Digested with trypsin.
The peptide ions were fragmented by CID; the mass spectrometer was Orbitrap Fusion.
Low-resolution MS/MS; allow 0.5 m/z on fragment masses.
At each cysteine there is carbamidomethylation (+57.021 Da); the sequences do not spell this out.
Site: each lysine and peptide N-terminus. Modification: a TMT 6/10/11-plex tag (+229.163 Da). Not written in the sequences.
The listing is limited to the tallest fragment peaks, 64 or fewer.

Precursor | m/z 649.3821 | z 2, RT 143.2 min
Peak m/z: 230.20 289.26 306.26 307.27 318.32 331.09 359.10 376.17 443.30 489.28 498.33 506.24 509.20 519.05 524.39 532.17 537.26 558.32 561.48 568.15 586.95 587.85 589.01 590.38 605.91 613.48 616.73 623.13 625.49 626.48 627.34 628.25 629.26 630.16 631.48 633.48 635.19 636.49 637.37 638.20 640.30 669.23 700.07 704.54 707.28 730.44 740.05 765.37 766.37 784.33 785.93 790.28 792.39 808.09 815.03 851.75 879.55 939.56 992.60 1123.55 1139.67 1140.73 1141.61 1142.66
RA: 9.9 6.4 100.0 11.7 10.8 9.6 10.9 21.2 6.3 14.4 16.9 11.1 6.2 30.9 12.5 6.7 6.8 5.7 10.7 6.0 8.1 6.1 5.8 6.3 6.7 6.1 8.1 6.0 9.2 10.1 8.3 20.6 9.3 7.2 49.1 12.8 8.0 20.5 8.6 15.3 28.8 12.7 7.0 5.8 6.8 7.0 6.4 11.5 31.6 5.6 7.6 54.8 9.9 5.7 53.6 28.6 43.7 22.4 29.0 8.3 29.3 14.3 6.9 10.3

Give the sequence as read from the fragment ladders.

In neutral form, the 2+ precursor at m/z 649.3821 has a mass of 1296.750 Da.

y series (read from the C-terminus; start 19.018, water plus a proton):
y2 306.26: +287.24 = a mass that would fit M + R, or T + W
y? 792.39: +486.13 = a mass that would fit E + K(+229.16)
y? 939.56: +147.17 = F
MH+ minus the last y ion: 358.20 = E with the terminal +229.16

Beginning at a proton (1.007), read the b ions from the N-terminus:
b1 359.10: +358.09 = E with the terminal +229.16
b2 506.24: +147.14 = F
b4 766.37: +260.13 = a mass that would fit E + M, or F + L/I, or L/I + M(+15.99), or P + Y
b5 879.55: +113.18 = L/I
b6 992.60: +113.05 = L/I
b7 1123.55: +130.95 = M
Last b -> MH+ - H2O (whole peptide): 156.20 = R

From these steps alone: EF<260.13>LLMR. Any L could be I.

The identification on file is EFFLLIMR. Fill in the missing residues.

260.13 = FL (calculated 260.152)
Whole peptide: calculated 1296.747 Da, measured 1296.750.

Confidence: 98%
Fragment annotation: y2-NH3 at 289.26, y2 at 306.26, a1 at 331.09, b1 at 359.10, b2-NH3 at 489.28, b2 at 506.24, a3 at 625.49, p-H2O 2+ at 640.30, b4 at 766.37, y6 at 792.39, b5 at 879.55, y7 at 939.56, b6 at 992.60, b7 at 1123.55